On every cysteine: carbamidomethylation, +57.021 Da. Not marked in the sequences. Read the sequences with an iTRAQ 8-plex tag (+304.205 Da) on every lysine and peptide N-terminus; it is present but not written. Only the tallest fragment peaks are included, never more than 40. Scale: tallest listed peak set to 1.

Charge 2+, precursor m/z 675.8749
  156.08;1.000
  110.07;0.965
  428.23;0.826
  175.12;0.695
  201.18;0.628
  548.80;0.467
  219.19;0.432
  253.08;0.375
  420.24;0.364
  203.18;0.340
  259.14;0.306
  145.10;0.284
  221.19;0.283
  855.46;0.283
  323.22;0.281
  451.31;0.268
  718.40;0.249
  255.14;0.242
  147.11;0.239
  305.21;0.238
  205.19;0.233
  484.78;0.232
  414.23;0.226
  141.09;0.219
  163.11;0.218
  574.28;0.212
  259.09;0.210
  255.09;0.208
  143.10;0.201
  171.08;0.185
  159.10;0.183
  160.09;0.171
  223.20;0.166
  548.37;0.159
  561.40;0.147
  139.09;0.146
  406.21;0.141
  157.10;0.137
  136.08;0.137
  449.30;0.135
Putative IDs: {"DIGAGHIQVH": "high"}
PTMs: only the fixed ones
Formula: C52[13C]7H95N18[15N]O17
Theoretical neutral mass: 1349.7359 Da
Bonds covered: 6 of 9
Protein: Uncharacterized protein (C7M84_015713, A0A423SQ15)
Organism: Penaeus vannamei
Measured neutral mass: 1349.735 Da
Peptide ends: one end was not made by the enzyme
Residues whose order the peaks leave open: I2-G5
Annotated peaks: [(156.08, "y1 +H"), (255.14, "y2 +V"), (420.24, "b1 +D"), (718.40, "b5"), (855.46, "b6 +H"), (428.23, "b6++"), (484.78, "b7++ +I"), (548.80, "b8++ +Q"), (110.07, "H immonium")]

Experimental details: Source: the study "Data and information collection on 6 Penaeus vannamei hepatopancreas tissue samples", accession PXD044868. Species of origin: Penaeus vannamei. The protease used was trypsin. Mass spectrometer used: Q Exactive HF.